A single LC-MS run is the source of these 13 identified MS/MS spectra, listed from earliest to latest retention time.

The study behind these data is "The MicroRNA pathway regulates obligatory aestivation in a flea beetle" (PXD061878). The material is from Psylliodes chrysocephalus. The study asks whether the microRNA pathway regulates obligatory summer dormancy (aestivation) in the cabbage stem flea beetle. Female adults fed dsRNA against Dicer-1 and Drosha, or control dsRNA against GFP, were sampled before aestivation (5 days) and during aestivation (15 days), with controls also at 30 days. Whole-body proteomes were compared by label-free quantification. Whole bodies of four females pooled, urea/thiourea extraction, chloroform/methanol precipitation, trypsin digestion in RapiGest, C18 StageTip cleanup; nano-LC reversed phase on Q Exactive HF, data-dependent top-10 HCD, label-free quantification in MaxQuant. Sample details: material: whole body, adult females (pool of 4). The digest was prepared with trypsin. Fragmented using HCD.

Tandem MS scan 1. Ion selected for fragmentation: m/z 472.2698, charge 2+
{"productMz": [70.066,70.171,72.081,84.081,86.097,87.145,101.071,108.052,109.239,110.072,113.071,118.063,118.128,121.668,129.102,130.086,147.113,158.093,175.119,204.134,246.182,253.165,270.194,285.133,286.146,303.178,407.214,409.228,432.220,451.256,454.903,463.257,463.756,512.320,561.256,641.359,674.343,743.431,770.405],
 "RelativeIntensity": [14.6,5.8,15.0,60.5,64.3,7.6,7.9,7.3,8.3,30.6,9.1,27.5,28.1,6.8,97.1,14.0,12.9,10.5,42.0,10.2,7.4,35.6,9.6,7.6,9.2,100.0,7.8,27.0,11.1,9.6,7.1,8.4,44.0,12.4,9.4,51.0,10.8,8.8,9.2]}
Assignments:
y1+: 175.12
y2+: 303.18
y3+: 432.22
y4+: 561.26
y5+: 674.34
b2+: 270.19
b4+: 512.32
b5+: 641.36
y1-NH3+: 158.09
y2-NH3+: 286.15
y6-NH3++: 407.21
b2-NH3+: 253.17
p-H2O++: 463.26
p-NH3++: 463.76
Imm-L/I: 86.10
Imm-Q: 101.07
Best candidate: IRLEEQR
ID confidence: 99%
Chemical formula: C39H70N14O13
Order not fixed by the main ion series: I1-R2

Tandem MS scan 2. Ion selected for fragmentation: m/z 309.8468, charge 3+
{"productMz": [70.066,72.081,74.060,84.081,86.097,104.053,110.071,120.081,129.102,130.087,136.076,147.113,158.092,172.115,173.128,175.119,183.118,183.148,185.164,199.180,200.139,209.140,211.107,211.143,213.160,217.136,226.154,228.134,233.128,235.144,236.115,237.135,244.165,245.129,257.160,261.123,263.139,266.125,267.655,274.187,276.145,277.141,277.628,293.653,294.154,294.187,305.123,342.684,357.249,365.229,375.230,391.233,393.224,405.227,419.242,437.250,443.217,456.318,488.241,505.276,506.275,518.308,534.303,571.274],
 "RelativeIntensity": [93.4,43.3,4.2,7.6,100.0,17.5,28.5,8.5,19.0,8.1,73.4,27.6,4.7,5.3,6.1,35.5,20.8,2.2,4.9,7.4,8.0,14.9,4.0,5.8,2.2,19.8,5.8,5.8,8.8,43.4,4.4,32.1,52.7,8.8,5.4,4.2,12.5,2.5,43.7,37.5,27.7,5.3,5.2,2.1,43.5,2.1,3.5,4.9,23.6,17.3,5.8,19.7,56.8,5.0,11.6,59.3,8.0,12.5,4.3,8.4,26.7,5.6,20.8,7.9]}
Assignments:
y1+: 175.12
y2+: 274.19
y3+: 437.25
y4+: 534.30
y4++: 267.66
b2+: 237.14
b3+: 294.15
b4+: 393.22
y1-NH3+: 158.09
y2-NH3+: 257.16
y3-H2O+: 419.24
b3-H2O+: 276.15
a2+: 209.14
a4+: 365.23
int(PY-CO): 233.13
int(YV-CO): 235.14
int(PY): 261.12
int(YV): 263.14
Imm-P: 70.07
Imm-V: 72.08
Imm-H: 110.07
Imm-Y: 136.08
Best candidate: HVGVPYVR at M+1
ID confidence: 90%
Other possibilities: KAEQNIPK (5%)
More than one peptide fits the precursor and some of the fragments.
Chemical formula: C43H67N13O10
Order not fixed by the main ion series: H1-V2

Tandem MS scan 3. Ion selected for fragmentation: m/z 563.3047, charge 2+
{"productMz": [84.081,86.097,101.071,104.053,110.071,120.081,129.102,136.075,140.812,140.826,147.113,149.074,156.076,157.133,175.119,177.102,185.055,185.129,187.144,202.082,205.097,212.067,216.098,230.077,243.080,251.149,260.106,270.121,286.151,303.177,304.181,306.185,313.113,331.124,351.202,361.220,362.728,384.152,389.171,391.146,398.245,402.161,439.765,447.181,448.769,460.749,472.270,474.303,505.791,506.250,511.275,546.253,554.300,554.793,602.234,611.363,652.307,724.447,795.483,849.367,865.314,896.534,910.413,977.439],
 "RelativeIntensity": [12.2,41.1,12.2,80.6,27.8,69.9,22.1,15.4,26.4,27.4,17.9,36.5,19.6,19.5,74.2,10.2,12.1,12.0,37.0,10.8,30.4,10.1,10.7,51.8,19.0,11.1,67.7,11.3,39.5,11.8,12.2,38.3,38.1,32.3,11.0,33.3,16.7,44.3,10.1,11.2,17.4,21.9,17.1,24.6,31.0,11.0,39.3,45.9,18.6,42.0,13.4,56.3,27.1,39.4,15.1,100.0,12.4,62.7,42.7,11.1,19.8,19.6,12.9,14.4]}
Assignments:
y1+: 175.12
y3+: 361.22
y4+: 474.30
y5+: 611.36
y5++: 306.19
y6+: 724.45
y6++: 362.73
y7+: 795.48
y7++: 398.25
y8+: 896.53
y8++: 448.77
y9++: 505.79
b2+: 230.08
b3+: 331.12
b4+: 402.16
b6+: 652.31
y8-H2O++: 439.77
b2-H2O+: 212.07
b3-H2O+: 313.11
b4-H2O+: 384.15
a2+: 202.08
p-H2O++: 554.30
p-NH3++: 554.79
int(AL-CO): 157.13
int(AL): 185.13
int(NT): 216.10
int(LH): 251.15
Imm-L/I: 86.10
Imm-H: 110.07
Best candidate: DNTALHLSVR
ID confidence: 99%
Chemical formula: C47H80N16O16
Order not fixed by the main ion series: S8-V9

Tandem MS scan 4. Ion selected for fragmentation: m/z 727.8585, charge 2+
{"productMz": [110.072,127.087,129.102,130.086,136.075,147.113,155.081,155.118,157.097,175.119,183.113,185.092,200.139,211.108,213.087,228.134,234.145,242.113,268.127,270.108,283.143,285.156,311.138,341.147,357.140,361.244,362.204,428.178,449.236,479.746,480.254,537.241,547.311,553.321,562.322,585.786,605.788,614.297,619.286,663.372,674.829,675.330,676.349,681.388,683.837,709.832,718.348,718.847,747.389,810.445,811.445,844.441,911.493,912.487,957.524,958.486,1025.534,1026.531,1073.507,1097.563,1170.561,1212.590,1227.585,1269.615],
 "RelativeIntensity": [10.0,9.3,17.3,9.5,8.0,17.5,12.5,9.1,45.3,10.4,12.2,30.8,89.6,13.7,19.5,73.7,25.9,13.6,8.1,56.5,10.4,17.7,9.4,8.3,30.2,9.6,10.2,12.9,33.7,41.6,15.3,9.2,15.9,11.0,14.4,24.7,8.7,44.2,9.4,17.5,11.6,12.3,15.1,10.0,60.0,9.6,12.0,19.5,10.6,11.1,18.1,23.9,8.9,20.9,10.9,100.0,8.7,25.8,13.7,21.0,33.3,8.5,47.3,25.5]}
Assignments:
y1+: 147.11
y3+: 361.24
y5+: 547.31
y6+: 676.35
y7+: 747.39
y9+: 958.49
y9++: 479.75
y10+: 1073.51
y11+: 1170.56
y11++: 585.79
y12+: 1227.59
y12++: 614.30
b2+: 228.13
b3+: 285.16
y1-H2O+: 129.10
y1-NH3+: 130.09
y12-NH3++: 605.79
b2-NH3+: 211.11
b3-NH3+: 268.13
a2+: 200.14
int(GP-CO): 127.09
int(GP): 155.08
int(PD): 213.09
int(GPD): 270.11
Best candidate: NLGPDPNAEGETLK
ID confidence: 99%
Chemical formula: C61H99N17O24
Order not fixed by the main ion series: N1-L2, P6-N7, G10-E11, T12-L13
Probable second peptide in the scan: SPGDANTFTLSQSK (2+, m/z 726.85): b2+ 185.09, y2+ 234.15, b3+ 242.11, b4+ 357.14, y3+ 362.20, b5+ 428.18, y4+ 449.24, y5+ 562.32, y6+ 663.37, y9+ 1025.53

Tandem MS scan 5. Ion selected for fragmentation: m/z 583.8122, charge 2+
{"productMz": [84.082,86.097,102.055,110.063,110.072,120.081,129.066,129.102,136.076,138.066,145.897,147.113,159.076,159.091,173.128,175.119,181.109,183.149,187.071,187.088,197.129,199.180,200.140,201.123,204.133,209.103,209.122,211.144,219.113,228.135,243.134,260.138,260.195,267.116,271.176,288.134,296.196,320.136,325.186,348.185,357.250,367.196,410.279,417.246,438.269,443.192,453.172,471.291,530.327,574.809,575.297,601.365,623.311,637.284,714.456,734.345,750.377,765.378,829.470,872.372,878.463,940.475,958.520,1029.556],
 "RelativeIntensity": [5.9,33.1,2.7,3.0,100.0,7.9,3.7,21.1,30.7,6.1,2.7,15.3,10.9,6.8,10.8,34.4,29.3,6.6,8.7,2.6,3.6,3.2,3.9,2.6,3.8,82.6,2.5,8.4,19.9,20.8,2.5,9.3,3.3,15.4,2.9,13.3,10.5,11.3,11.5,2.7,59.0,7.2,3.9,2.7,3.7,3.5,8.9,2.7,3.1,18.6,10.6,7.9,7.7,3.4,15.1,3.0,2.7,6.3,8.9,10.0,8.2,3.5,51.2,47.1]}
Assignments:
y1+: 175.12
y3+: 417.25
y4+: 530.33
y5+: 601.37
y6+: 714.46
y7+: 829.47
y8+: 958.52
y9+: 1029.56
b2+: 209.10
b4+: 453.17
b7+: 750.38
b3-H2O+: 320.14
a2+: 181.11
p-H2O++: 574.81
p-NH3++: 575.30
int(LE): 243.13
Imm-L/I: 86.10
Imm-E: 102.06
Imm-H: 110.07
Best candidate: HAEDLALLER
ID confidence: 99%
Chemical formula: C50H83N15O17
Order not fixed by the main ion series: L8-E9

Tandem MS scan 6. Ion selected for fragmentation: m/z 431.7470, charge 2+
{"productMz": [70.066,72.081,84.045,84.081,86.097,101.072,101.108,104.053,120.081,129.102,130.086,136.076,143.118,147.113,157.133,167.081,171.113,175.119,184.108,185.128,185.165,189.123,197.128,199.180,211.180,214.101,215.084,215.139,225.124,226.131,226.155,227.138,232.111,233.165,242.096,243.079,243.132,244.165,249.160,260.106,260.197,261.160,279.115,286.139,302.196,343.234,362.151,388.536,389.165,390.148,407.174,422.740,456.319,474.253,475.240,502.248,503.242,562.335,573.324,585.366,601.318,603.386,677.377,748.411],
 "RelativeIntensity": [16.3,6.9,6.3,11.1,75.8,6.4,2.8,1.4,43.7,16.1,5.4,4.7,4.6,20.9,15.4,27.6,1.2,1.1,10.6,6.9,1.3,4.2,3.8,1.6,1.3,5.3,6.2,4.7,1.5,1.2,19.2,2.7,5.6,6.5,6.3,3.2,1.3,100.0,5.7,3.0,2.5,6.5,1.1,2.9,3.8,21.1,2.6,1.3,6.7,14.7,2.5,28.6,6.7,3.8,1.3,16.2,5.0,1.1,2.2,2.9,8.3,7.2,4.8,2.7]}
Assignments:
y1+: 147.11
y2+: 244.17
y3+: 343.23
y4+: 456.32
y5+: 603.39
y5++: 302.20
b2+: 260.11
b3+: 407.17
y1-H2O+: 129.10
y1-NH3+: 130.09
y2-H2O+: 226.16
y2-NH3+: 227.14
b2-H2O+: 242.10
b2-NH3+: 243.08
b3-H2O+: 389.17
b3-NH3+: 390.15
b4-H2O+: 502.25
b5-H2O+: 601.32
a1+: 101.07
a2+: 232.11
p-H2O++: 422.74
int(VP): 197.13
int(FL-CO): 233.17
int(FL): 261.16
int(MF): 279.12
Imm-P: 70.07
Imm-V: 72.08
Imm-Q-NH3: 84.05
Imm-K-NH3: 84.08
Imm-L/I: 86.10
Imm-K: 101.11
Imm-M: 104.05
Imm-F: 120.08
Best candidate: QMFLVPK
ID confidence: 99%
Chemical formula: C41H67N9O9S
Order not fixed by the main ion series: Q1-M2

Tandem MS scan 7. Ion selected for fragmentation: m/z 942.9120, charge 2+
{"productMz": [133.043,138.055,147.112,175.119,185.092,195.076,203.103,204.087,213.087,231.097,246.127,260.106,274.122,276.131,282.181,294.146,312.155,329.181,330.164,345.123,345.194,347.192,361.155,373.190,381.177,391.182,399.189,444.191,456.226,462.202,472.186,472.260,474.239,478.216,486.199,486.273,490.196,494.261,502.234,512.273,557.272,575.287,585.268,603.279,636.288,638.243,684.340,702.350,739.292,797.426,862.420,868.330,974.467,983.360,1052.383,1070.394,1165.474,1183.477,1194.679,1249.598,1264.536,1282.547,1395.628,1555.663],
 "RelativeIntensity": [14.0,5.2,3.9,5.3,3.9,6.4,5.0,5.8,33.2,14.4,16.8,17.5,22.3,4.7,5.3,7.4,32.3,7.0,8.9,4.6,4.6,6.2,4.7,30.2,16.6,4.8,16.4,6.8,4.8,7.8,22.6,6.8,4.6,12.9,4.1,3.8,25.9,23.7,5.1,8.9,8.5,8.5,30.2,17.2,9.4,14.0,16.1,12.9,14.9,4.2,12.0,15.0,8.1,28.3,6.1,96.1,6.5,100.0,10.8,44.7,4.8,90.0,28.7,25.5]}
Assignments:
y1+: 147.11
y3+: 391.18
y4+: 478.22
y5+: 638.24
y6+: 739.29
y7+: 868.33
y8+: 983.36
y9+: 1070.39
y10+: 1183.48
y11+: 1282.55
y12+: 1395.63
y13+: 1555.66
b2+: 231.10
b3+: 330.16
b4+: 490.20
b5+: 603.28
b6+: 702.35
y9-H2O+: 1052.38
y10-H2O+: 1165.47
y11-H2O+: 1264.54
b2-H2O+: 213.09
b3-H2O+: 312.16
b4-H2O+: 472.19
b5-H2O+: 585.27
b6-H2O+: 684.34
b7-H2O+: 797.43
a2+: 203.10
a4+: 462.20
a5+: 575.29
int(C[Carbamidomethyl]I-CO): 246.13
int(VC[Carbamidomethyl]): 260.11
int(C[Carbamidomethyl]I): 274.12
int(TVC[Carbamidomethyl]): 361.16
int(VC[Carbamidomethyl]I): 373.19
int(VC[Carbamidomethyl]IV): 472.26
int(TVC[Carbamidomethyl]I): 474.24
int(C[Carbamidomethyl]IVL): 486.27
Imm-C(cam): 133.04
Best candidate: ETVC[Carbamidomethyl]IVLSDETC[Carbamidomethyl]SDEK
ID confidence: 99%
Chemical formula: C75H125N19O33S2
Order not fixed by the main ion series: E1-T2, D14-E15

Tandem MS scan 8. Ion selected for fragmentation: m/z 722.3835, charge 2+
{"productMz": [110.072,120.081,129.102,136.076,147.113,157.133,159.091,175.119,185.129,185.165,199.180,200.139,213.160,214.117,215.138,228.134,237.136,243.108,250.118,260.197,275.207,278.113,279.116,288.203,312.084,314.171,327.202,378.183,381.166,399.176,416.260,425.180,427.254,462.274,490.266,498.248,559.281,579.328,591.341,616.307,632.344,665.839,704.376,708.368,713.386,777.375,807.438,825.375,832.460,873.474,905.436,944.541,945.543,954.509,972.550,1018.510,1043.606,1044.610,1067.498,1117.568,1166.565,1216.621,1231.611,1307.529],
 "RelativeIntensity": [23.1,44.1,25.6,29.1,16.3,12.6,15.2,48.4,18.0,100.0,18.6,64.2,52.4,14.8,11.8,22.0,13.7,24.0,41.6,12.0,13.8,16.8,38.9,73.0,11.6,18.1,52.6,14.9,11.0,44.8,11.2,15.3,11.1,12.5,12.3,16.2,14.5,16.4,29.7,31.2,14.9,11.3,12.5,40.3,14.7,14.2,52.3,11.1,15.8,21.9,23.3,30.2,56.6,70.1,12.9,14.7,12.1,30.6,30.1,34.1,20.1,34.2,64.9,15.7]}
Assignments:
y1+: 175.12
y4+: 579.33
y5+: 708.37
y6+: 807.44
y7+: 954.51
y8+: 1117.57
y9+: 1231.61
y9++: 616.31
y10++: 665.84
b2+: 213.16
b3+: 327.20
b4+: 490.27
a2+: 185.17
a4+: 462.27
p-H2O++: 713.39
int(NYF): 425.18
Imm-F: 120.08
Imm-Y: 136.08
Best candidate: LVNYFVEEFKR
ID confidence: 99%
Chemical formula: C69H102N16O18
Order not fixed by the main ion series: E8-K10

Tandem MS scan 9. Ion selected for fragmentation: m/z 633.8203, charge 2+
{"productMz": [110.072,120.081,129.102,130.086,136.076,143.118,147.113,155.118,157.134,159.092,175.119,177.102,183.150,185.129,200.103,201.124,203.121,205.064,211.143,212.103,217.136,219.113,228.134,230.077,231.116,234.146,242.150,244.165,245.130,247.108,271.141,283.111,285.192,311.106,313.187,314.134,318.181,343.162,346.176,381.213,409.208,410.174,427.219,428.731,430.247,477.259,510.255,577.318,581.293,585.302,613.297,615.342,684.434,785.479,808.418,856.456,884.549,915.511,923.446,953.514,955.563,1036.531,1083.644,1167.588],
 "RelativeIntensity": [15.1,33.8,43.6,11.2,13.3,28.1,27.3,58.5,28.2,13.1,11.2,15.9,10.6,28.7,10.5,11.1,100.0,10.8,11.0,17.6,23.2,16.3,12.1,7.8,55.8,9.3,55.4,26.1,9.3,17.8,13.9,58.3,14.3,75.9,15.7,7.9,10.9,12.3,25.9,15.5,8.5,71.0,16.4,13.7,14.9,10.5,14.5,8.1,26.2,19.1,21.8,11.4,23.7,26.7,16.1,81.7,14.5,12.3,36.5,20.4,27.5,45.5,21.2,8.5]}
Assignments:
y1+: 147.11
y2+: 234.15
y3+: 381.21
y4+: 510.26
y5+: 581.29
y7+: 808.42
y8+: 923.45
y9+: 1036.53
b2+: 231.12
y1-H2O+: 129.10
y1-NH3+: 130.09
a2+: 203.12
int(IDN): 343.16
Imm-F: 120.08
Best candidate: VMIDNIAEFSK
ID confidence: 90%
Chemical formula: C56H91N13O18S
Order not fixed by the main ion series: V1-M2, N5-I6
Probable second peptide in the scan: IAGAAVTPIVDLK (2+, m/z 634.38): b2+ 185.13, b3+ 242.15, b4+ 313.19, y6+ 684.43, y7+ 785.48, y8+ 884.55, y11+ 1083.64

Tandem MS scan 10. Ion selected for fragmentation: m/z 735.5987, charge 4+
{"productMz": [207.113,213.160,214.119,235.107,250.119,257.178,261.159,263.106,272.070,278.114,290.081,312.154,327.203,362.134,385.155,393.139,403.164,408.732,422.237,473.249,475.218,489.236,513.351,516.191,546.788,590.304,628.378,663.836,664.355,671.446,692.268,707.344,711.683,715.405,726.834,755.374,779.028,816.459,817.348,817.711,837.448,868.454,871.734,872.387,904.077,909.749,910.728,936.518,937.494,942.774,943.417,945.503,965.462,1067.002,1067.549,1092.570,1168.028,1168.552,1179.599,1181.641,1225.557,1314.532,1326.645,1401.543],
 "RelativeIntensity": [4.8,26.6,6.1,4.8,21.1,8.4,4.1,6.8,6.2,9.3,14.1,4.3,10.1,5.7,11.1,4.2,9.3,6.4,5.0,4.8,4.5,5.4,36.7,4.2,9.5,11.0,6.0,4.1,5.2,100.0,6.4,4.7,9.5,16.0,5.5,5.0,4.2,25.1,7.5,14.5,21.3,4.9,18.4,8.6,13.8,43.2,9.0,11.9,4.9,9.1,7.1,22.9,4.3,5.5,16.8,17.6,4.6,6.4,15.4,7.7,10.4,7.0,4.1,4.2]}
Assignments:
y4+: 513.35
y4++: 257.18
y5+: 628.38
y6+: 715.41
y7+: 816.46
y7++: 408.73
y8+: 945.50
y8++: 473.25
y9+: 1092.57
y9++: 546.79
y10+: 1179.60
y10++: 590.30
y11++: 663.84
y12++: 707.34
y18++: 1067.00
y18+++: 711.68
y20++: 1168.03
y20+++: 779.03
y21++: 1225.56
y22+++: 871.73
y23+++: 909.75
y24+++: 942.77
b2+: 213.16
b3+: 327.20
b15-NH3++: 872.39
int(SF-CO): 207.11
int(VN): 214.12
int(SF): 235.11
int(NY-CO): 250.12
int(NY): 278.11
int(NYD): 393.14
Best candidate: IVNYDSDVREDGYSFSFETSDPIKR
ID confidence: 99%
Chemical formula: C129H191N33O46
Order not fixed by the main ion series: S6-D7, V8-Y13, P22-R25

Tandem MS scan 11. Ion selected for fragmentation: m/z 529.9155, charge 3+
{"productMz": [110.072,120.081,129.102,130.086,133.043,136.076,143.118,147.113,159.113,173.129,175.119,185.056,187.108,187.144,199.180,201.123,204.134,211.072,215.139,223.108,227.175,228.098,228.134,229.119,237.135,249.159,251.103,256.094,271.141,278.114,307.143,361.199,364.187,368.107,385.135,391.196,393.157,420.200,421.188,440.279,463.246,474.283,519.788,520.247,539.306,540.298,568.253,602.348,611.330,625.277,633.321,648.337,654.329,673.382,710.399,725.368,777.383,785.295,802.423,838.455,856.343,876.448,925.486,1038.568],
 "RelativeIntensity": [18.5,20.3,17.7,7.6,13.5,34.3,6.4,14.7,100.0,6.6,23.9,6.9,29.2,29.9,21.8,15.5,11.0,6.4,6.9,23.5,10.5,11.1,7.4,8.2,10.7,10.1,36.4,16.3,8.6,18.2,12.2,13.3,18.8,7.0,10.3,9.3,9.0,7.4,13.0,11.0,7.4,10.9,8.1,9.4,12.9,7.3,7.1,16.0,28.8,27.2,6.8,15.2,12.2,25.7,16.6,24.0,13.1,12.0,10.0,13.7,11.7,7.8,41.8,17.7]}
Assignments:
y1+: 147.11
y2+: 307.14
y3+: 421.19
y4+: 568.25
y5+: 625.28
y6+: 785.30
y6++: 393.16
y7+: 856.34
b2+: 278.11
b3+: 391.20
b4+: 520.25
b5+: 633.32
y1-H2O+: 129.10
y1-NH3+: 130.09
Imm-F: 120.08
Imm-C(cam): 133.04
Imm-Y: 136.08
Best candidate: YNIELVAC[Carbamidomethyl]GFNC[Carbamidomethyl]K
ID confidence: 99%
Chemical formula: C69H106N18O21S2
Order not fixed by the main ion series: Y1-N2
Probable second peptide in the scan: HVVFGAVVEGMDVVK (3+, m/z 529.29): b2+ 237.14, b6+ 611.33, y6+ 648.34, b7+ 710.40, y7+ 777.38, y8+ 876.45

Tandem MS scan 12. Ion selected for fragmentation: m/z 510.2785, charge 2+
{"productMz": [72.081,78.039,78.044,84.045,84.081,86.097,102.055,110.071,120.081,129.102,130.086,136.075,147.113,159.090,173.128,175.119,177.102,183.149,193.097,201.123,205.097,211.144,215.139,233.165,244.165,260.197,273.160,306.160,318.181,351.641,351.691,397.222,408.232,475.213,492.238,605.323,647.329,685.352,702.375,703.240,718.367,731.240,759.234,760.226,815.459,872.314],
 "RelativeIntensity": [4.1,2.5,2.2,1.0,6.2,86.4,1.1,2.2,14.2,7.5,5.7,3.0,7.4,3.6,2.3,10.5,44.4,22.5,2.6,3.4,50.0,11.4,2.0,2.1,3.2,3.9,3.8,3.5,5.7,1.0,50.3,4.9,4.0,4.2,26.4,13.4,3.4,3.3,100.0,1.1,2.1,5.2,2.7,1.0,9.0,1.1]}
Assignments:
y1+: 175.12
y2+: 306.16
y3+: 492.24
y4+: 605.32
y5+: 702.38
y5++: 351.69
y6+: 815.46
y6++: 408.23
b2+: 205.10
b3+: 318.18
y3-NH3+: 475.21
y5-NH3+: 685.35
b4-H2O+: 397.22
a2+: 177.10
int(LP-CO): 183.15
int(LP): 211.14
Imm-L/I: 86.10
Imm-F: 120.08
Imm-W: 159.09
Best candidate: GFLPIWMR
ID confidence: 99%
Chemical formula: C50H74N12O9S
Order not fixed by the main ion series: G1-F2

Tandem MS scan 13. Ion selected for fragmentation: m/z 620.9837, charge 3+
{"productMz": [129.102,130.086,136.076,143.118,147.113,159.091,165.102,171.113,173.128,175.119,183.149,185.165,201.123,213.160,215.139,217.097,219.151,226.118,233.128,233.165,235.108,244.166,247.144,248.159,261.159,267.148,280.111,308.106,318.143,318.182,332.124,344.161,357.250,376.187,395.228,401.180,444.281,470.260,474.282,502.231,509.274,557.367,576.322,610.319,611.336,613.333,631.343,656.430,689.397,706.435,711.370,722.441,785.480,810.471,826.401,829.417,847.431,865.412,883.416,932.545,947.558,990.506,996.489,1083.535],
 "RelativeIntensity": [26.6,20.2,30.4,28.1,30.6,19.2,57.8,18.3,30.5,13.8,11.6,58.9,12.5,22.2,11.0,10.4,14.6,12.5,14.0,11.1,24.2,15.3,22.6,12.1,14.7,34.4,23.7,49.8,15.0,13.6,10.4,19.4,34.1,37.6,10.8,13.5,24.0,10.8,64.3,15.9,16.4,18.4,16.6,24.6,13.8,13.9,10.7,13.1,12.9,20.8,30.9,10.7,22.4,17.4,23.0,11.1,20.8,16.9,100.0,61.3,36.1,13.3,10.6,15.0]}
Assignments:
y1+: 147.11
y2+: 248.16
y3+: 395.23
y4+: 509.27
y5+: 610.32
y6+: 711.37
y7+: 826.40
y8+: 883.42
y9+: 996.49
y10+: 1083.54
b2+: 213.16
b6+: 631.34
y1-H2O+: 129.10
y1-NH3+: 130.09
y8-H2O+: 865.41
b6-H2O+: 613.33
b8-H2O+: 847.43
a2+: 185.17
int(GPY): 318.14
Imm-Y: 136.08
Best candidate: VLGPYTFSIGDTTNFTK
ID confidence: 99%
Chemical formula: C86H129N19O27
Order not fixed by the main ion series: V1-L2, G3-T6